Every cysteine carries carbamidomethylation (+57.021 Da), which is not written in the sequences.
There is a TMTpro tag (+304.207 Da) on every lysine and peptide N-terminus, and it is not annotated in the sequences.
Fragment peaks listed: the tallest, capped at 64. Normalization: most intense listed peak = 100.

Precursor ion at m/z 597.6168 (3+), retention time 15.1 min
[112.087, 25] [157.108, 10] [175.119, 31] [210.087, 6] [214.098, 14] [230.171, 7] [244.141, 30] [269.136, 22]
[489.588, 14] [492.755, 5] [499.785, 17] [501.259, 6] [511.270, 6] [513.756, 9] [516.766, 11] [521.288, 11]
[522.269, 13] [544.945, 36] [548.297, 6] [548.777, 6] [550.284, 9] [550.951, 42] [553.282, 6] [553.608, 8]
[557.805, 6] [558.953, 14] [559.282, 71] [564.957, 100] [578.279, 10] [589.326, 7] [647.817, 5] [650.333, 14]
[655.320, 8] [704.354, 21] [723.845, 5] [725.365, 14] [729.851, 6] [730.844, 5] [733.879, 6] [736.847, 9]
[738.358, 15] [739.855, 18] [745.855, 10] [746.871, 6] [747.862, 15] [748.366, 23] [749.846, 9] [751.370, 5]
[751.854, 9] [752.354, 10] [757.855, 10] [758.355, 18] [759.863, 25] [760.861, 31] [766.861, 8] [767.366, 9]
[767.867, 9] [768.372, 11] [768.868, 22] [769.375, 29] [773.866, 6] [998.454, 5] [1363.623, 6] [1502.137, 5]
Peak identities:
175.119 → y1 +R
521.288 → b2 +SE
650.333 → b3 +E
751.370 → b4 +T
725.365 → b9++
157.108 → y1-H2O
244.141 → y2-H3PO4
522.269 → y8-H3PO4++
564.957 → prec-H3PO4+++
112.087 → imm R-NH3
Top candidate: SEETQERERS(+79.97)R
Probability: 0.99
Elemental formula: C61[13C]7H117N22[15N]2O30P | Calculated monoisotopic mass: 1789.8281 Da | Matched intensity: 26% | Cleavages seen: 5 of 10 | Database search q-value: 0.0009 | Organism: Homo sapiens | Precursor neutral mass: 1789.829 Da | Residues whose order the peaks leave open: S1-E2, Q5-R9

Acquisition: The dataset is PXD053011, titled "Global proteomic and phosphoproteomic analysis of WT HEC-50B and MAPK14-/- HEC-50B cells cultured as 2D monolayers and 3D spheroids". Sample species: Homo sapiens. Conditions of this sample: strain: HEC-50B; material: cells; time: 12 days culture; extract: phosphopeptides (Fe-NTA enrichment); mixed conditions: wild type and MAPK14 knockout, 2D monolayer and 3D spheroid; fraction: 2. The protease here was trypsin. Fragmentation by HCD; spectra measured on Orbitrap Exploris 480.